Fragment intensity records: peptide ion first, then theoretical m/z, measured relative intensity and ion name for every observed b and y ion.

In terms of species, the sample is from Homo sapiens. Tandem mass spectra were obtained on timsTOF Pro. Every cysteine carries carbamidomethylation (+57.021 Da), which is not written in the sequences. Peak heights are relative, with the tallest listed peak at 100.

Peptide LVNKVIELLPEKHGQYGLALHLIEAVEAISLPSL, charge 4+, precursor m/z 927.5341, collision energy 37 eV
219.13 92 y2
316.19 48 y3
429.27 45 y4
455.30 59 b4
516.30 38 y5
554.37 57 b5
667.45 25 b6
746.42 48 y14(2+)
796.49 100 b7
829.47 42 y8
928.53 69 y9
1022.66 22 b9
1504.35 27 b27(2+)

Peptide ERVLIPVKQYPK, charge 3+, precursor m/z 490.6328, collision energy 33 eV
286.15 54 b2
385.22 29 b3
407.23 72 y3
498.30 100 b4
532.33 59 b9(2+)
611.39 64 b5
663.38 51 y5
762.45 59 y6
807.51 27 b7
859.50 24 y7

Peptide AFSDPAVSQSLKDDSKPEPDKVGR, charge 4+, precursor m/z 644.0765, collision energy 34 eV
331.21 48 y3
449.24 93 y8(2+)
459.30 65 y4
671.38 81 y6
835.94 91 y15(2+)
897.48 20 y8
943.48 62 y17(2+)
993.02 79 y18(2+)
1077.06 100 y20(2+)

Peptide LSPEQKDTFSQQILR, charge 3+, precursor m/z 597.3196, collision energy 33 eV
529.35 44 y4
657.40 100 y5
682.37 50 y11(2+)
744.44 38 y6
795.42 13 y13(2+)
891.50 8 y7
992.55 31 y8
1107.58 26 y9
1235.67 21 y10
1363.73 16 y11

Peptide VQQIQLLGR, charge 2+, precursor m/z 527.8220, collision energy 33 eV
356.19 58 b3
458.31 79 y4
469.28 78 b4
586.37 89 y5
597.34 62 b5
699.45 75 y6
827.51 100 y7
955.57 50 y8

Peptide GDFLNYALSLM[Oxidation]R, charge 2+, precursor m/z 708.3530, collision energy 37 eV
522.27 21 y4
635.35 38 y5
706.39 44 y6
710.31 62 b6
869.45 100 y7
983.50 92 y8

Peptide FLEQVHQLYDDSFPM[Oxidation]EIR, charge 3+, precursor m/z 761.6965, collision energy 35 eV
331.17 100 y5(2+)
390.20 66 b3
417.25 26 y3
441.73 62 b7(2+)
498.27 89 b8(2+)
564.28 49 y4
637.31 98 b10(2+)
644.78 71 y10(2+)
661.33 92 y5
738.34 72 b12(2+)
754.39 65 b6
808.40 92 y6
883.41 85 y14(2+)
995.53 34 b8
1010.46 30 y8
1011.96 43 y16(2+)
1125.49 65 y9
1288.55 29 y10
1388.65 26 b11
1475.68 73 b12

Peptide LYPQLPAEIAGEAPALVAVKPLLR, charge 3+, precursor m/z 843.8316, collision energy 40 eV
502.27 35 b4
615.35 36 b5
725.50 28 y6
796.54 45 y7
958.07 48 y19(2+)
1014.61 100 y20(2+)
1176.78 45 y11

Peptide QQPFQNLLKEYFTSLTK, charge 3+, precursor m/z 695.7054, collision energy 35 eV
549.32 46 y5
558.80 64 y9(2+)
615.34 100 y10(2+)
695.36 7 b11(2+)
696.39 39 y6
728.91 88 y12(2+)
792.94 83 y13(2+)
859.46 82 y7
866.47 72 y14(2+)
915.00 43 y15(2+)
988.50 23 y8
1116.59 16 y9
1342.76 30 y11

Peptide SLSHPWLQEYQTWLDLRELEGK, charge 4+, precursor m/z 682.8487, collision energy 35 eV
422.75 76 y7(2+)
425.21 17 b4
522.27 63 b5
536.80 71 y9(2+)
575.30 52 y5
621.30 66 b10(2+)
680.37 100 y11(2+)
708.35 38 b6
731.40 47 y6
735.85 51 b12(2+)
744.40 55 y12(2+)
821.43 52 b7
825.93 68 y13(2+)
844.49 76 y7
890.45 96 y14(2+)
949.49 50 b8
954.48 36 y15(2+)
959.52 45 y8
1072.60 47 y9
1078.53 33 b9
1241.59 25 b10
1258.68 29 y10

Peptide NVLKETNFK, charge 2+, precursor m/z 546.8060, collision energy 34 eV
294.18 32 y2
327.20 34 b3
455.30 51 b4
509.27 24 y4
638.31 13 y5
766.41 100 y6
879.49 36 y7
946.50 28 b8

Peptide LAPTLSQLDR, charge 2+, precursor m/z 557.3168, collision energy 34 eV
290.15 79 y2
403.23 56 y3
531.29 54 y4
618.32 64 y5
731.40 57 y6
832.45 100 y7
929.51 39 y8
1000.54 34 y9

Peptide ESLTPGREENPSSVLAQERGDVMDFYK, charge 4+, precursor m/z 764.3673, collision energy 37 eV
371.20 6 b7(2+)
457.24 39 y3
729.84 100 y12(2+)
786.38 43 y13(2+)
870.43 49 b8
879.43 41 y15(2+)
922.95 41 y16(2+)
971.47 53 y17(2+)
1028.49 41 y18(2+)
1113.52 34 b10
1157.54 53 y20(2+)

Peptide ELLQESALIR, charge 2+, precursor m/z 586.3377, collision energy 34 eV
401.29 47 y3
472.32 100 y4
559.36 76 y5
688.40 53 y6
816.46 58 y7
929.54 27 y8
1042.63 16 y9